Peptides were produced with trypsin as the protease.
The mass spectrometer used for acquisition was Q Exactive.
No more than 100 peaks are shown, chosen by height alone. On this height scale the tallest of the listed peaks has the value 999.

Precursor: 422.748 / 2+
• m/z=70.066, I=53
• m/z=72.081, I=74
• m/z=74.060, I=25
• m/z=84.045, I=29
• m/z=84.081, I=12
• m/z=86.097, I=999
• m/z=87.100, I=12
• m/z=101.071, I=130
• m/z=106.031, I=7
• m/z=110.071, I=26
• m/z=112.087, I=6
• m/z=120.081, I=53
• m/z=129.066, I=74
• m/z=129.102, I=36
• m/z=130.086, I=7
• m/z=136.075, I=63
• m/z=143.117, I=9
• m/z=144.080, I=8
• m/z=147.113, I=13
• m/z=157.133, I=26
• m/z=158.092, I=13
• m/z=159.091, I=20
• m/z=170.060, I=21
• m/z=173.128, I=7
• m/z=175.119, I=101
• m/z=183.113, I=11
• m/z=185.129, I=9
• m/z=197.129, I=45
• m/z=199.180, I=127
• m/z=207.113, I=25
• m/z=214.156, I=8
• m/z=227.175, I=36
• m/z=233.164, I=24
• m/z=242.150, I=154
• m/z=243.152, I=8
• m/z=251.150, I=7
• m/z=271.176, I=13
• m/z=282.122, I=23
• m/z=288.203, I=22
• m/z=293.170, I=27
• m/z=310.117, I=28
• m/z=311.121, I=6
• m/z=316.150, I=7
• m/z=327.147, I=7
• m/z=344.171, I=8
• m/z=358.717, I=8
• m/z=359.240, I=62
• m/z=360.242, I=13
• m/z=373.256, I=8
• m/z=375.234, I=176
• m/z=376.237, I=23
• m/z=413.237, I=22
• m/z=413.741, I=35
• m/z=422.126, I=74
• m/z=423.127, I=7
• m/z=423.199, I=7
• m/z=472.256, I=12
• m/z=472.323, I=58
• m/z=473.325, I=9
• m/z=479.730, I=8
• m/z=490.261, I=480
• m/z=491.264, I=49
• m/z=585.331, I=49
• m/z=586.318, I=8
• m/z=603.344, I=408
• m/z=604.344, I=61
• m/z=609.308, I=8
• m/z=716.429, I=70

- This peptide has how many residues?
  The peptide is 8 residues long.

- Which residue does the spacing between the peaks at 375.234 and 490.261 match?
  The residue matching the gap of 115.027 is aspartate (D), residue mass 115.027.

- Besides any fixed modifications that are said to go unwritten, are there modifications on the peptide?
  The answer is no.

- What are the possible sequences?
  GALLDSLR
Posterior probability: 0.99
Not ruled out: none close

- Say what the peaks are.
  86.097 L/I immonium | 490.261 y4 | 603.344 y5 | 375.234 y3 | 242.150 b3 | 101.071 a2 | 199.180 LL-CO internal | 175.119 y1 | 129.066 b2 | 716.429 y6 | 604.344 y5 iso1 | 585.331 y5-H2O | 491.264 y4 iso1 | 227.175 LL internal | 413.741 p-H2O++ | 293.170 y5-H2O++ | 157.133 AL-CO internal | 376.237 y3 iso1 | 288.203 y2 | 413.237 ALLD internal | 271.176 y2-NH3 | 158.092 y1-NH3 | 87.100 L/I immonium iso1 | 472.256 y4-H2O | 185.129 AL internal | 358.717 y6++ | 243.152 b3 iso1 | 214.156 a3 | 586.318 y5-NH3 | 316.150 LDS internal | 112.087 R-NH3 immonium

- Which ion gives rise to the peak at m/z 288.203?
  For m/z 288.203, the assignment is y2: the last 2 residues (LR), charge 1+.

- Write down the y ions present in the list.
  y1, y2, y3, y4, y5 and y6.